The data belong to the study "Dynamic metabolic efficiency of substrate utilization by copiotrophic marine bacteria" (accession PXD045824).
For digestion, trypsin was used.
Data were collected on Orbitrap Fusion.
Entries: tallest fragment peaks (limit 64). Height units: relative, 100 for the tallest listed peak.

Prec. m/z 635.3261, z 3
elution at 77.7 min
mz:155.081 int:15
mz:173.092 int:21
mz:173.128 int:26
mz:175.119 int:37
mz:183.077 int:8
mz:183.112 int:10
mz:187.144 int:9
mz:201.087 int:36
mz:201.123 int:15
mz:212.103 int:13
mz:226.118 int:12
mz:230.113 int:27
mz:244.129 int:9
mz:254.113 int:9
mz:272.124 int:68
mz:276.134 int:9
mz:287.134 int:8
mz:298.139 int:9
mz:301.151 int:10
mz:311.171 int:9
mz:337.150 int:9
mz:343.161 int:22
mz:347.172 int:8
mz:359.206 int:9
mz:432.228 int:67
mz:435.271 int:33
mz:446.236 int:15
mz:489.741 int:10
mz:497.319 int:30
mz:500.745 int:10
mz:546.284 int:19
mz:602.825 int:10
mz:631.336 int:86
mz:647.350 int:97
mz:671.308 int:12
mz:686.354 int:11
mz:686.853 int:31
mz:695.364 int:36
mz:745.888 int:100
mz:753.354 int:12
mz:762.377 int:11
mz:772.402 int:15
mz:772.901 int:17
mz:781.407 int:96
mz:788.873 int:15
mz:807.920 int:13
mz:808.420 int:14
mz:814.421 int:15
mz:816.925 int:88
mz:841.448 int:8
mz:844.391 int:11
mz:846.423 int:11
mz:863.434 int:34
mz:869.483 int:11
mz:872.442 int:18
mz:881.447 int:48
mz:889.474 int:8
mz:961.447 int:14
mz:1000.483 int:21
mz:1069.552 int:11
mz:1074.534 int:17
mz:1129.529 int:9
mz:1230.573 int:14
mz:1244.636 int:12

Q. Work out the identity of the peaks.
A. 175.119 y(1), 359.206 y(3), 446.236 y(4), 432.228 y(7)^2+, 489.741 y(8)^2+, 546.284 y(9)^2+, 602.825 y(10)^2+, 631.336 y(11)^2+, 695.364 y(12)^2+, 745.888 y(13)^2+, 781.407 y(14)^2+, 816.925 y(15)^2+, 881.447 y(16)^2+, 272.124 b(3), 343.161 b(4), 846.423 y(7)-NH3, 961.447 y(8)-NH3, 1074.534 y(9)-NH3, 1244.636 y(11)-NH3, 686.354 y(12)-H2O^2+, 686.853 y(12)-NH3^2+, 772.402 y(14)-H2O^2+, 772.901 y(14)-NH3^2+, 807.920 y(15)-H2O^2+, 872.442 y(16)-H2O^2+, 254.113 b(3)-H2O, 244.129 a(3), 155.081 int(AT-H2O), 173.092 int(AT), 183.077 int(AE-H2O), 201.087 int(AE), 212.103 int(TQ-H2O), 230.113 int(TQ), 287.134 int(TQG), 301.151 int(ATQ), 808.420 y(15)-H2O^2+ isotope

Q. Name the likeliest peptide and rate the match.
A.
- AAEAATQGILDFNRSPSR [99%]

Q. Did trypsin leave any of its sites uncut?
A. Yes: after R14 (1 in all).

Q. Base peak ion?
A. For m/z 745.888, the assignment is y(13)^2+: the last 13 residues (TQGILDFNRSPSR), charge 2+.